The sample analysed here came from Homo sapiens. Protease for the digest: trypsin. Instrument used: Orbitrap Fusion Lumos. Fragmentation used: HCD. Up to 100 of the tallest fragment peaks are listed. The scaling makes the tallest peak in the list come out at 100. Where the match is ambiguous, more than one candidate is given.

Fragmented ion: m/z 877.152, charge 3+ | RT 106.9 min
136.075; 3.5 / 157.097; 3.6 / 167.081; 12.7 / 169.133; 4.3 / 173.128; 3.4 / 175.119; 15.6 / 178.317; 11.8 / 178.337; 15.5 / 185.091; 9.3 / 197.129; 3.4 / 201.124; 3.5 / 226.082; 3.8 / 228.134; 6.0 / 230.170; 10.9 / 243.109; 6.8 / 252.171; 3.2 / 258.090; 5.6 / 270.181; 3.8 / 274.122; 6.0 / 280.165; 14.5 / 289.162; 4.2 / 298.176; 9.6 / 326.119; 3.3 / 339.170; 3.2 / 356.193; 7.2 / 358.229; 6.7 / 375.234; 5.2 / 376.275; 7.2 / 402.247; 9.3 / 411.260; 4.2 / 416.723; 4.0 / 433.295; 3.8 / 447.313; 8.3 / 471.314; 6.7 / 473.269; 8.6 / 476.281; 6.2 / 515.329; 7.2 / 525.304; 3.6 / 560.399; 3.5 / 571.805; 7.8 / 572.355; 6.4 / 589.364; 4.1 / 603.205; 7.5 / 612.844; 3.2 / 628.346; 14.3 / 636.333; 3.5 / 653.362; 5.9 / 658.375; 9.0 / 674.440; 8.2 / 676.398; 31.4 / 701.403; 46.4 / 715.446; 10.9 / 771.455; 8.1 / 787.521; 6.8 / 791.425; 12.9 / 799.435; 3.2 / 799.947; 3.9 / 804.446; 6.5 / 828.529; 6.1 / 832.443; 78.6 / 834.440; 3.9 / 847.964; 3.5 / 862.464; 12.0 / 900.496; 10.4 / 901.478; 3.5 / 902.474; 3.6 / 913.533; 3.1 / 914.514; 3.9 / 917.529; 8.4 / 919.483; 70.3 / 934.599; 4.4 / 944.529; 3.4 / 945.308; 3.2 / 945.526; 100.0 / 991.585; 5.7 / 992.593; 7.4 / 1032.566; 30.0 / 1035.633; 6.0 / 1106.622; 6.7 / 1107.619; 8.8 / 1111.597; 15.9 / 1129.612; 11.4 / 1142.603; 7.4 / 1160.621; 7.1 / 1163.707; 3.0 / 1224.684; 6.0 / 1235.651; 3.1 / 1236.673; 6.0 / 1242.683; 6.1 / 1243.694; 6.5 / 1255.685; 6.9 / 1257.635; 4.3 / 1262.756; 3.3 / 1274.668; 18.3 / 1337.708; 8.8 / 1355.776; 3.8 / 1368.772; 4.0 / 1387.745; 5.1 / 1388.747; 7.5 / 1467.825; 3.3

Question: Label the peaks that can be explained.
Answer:
int. PS-CO: 157.097
int. PS-H2O: 167.081
int. SI-CO: 173.128
y(1): 175.119
int. PS: 185.091
int. SI: 201.124
int. LN: 228.134
tag ion: 230.170
int. NQ: 243.109
int. LPS-H2O: 280.165
int. LPS: 298.176
int. LNQ: 356.193
b(1): 358.229
y(3): 375.234
int. LPSI: 411.260
b(2): 471.314
y(4): 476.281
int. PSILN: 525.304
y(11)-H2O^2: 571.805
b(3): 572.355
y(5): 589.364
int. PSILNQ: 653.362
y(6): 676.398
b(4): 701.403
y(7): 791.425
a(5): 804.446
b(5): 832.443
y(8): 862.464
y(9)-H2O: 901.478
y(9)-H2O+i: 902.474
a(6): 917.529
y(9): 919.483
b(6): 945.526
y(10): 1032.566
b(8)-H2O: 1111.597
b(8): 1129.612
y(11)-H2O: 1142.603
y(11): 1160.621
b(9)-H2O: 1224.684
b(9): 1242.683
b(9)+i: 1243.694
y(12)-NH3: 1257.635
y(12): 1274.668
b(10): 1355.776
y(13): 1387.745
y(13)+i: 1388.747

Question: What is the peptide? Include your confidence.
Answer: (+229.16)-QLTEMLPSILNQLGADSLTSLR, probability 99%

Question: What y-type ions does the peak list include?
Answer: y1, y3, y4, y5, y6, y7, y8, y9, y10, y11, y12 and y13.

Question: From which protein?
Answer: Transcription factor BTF3 (BTF3, P20290), residues 142 to 163.